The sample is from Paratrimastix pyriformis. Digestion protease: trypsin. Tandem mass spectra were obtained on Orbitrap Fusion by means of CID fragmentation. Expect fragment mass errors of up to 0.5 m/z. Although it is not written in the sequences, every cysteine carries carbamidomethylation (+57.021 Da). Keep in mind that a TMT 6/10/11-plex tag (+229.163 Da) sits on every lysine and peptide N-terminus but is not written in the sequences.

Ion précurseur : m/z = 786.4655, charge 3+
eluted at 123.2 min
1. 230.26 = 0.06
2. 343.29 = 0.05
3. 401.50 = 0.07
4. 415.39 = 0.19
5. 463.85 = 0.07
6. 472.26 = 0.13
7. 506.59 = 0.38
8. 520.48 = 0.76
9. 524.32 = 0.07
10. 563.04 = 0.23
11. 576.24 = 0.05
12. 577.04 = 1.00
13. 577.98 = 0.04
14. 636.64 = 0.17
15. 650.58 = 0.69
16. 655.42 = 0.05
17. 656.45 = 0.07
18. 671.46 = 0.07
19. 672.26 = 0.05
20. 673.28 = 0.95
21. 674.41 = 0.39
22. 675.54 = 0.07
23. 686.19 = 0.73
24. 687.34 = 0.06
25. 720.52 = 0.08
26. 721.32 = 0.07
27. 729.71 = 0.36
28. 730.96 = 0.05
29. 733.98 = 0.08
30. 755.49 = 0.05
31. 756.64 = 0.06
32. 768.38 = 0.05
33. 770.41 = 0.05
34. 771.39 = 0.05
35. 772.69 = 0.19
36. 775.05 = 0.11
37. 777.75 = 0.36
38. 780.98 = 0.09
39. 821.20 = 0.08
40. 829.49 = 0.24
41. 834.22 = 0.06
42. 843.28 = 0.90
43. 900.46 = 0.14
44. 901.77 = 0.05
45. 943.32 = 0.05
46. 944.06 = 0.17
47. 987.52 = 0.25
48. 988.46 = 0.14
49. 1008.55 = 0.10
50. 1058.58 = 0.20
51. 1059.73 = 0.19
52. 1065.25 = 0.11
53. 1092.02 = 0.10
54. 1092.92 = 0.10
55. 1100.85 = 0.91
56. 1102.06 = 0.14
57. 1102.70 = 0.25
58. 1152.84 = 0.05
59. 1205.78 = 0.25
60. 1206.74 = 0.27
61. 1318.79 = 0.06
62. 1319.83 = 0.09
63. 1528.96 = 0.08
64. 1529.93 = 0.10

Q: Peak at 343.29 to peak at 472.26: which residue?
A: The distance between the peaks is 128.97, which fits the residue mass of glutamate (E), 129.04.

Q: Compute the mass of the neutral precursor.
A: 2356.375 Da. Working: subtract the proton mass 1.00728 from the m/z, then multiply by 3.

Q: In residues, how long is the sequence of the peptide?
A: Residues: 16.

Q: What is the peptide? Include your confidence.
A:
1. LEKPIIFASNIPQCLR: 99%

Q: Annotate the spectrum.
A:
mz,ion
576.24,y4
673.28,y5
900.46,y7
987.52,y8
1058.58,y9
1205.78,y10
1318.79,y11
1528.96,y13
1008.55,y15(2+)
343.29,b1
472.26,b2
829.49,b3
415.39,b3(2+)
463.85,b4(2+)
520.48,b5(2+)
1152.84,b6
577.04,b6(2+)
650.58,b7(2+)
686.19,b8(2+)
729.71,b9(2+)
843.28,b11(2+)
1092.02,b15(2+)
655.42,y5-H2O
656.45,y5-NH3
768.38,y6-H2O
720.52,b9-H2O(2+)
777.75,b10-H2O(2+)
834.22,b11-H2O(2+)
674.41,y5 13C
988.46,y8 13C
1529.93,y13 13C

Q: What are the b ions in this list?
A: b1, b2, b3, b4, b5, b6, b7, b8, b9, b11 and b15.

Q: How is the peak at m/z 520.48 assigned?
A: That peak, m/z 520.48, is b5(2+): the first 5 residues (LEKPI), charge 2+.

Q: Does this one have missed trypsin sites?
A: No, none.

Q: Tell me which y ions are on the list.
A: y4, y5, y7, y8, y9, y10, y11, y13 and y15.